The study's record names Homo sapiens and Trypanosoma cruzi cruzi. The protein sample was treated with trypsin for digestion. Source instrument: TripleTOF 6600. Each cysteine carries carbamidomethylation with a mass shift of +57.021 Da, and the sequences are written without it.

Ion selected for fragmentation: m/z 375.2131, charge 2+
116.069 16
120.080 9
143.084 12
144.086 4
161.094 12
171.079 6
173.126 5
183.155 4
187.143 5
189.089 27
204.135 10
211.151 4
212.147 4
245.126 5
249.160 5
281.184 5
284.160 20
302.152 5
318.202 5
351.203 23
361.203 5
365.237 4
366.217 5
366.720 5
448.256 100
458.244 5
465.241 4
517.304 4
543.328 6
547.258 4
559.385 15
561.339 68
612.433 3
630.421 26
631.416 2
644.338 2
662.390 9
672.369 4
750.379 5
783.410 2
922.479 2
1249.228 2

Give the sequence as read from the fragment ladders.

Charge 2+ and m/z 375.2131 put the neutral mass of the precursor at 748.412 Da.

y ions, from the C-terminus, starting at water plus a proton (19.018):
y2 204.135: +185.117 = a gap that may be G + K (this step gives no order)
y3 351.203: +147.068 = F
y4 448.256: +97.053 = P
y5 561.339: +113.083 = L/I
y6 662.390: +101.051 = T
How far from the last y ion to MH+? 87.03 = S

That gives STLPF[gap 185.117]; these steps do not settle the rest. Mass does not tell L from I, so L stands for either.

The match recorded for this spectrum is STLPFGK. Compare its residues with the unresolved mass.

Gap 185.117 -> GK (185.116)
The peptide's calculated mass is 748.412 Da.

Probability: 0.99
Matched peaks:
ion	m/z
imm. F	120.08
a2+	161.09
b2-H2O+	171.08
b2+	189.09
y2+	204.14
b3-H2O+	284.16
PFG internal	302.15
y3+	351.20
y4+	448.26
y5+	561.34
y6+	662.39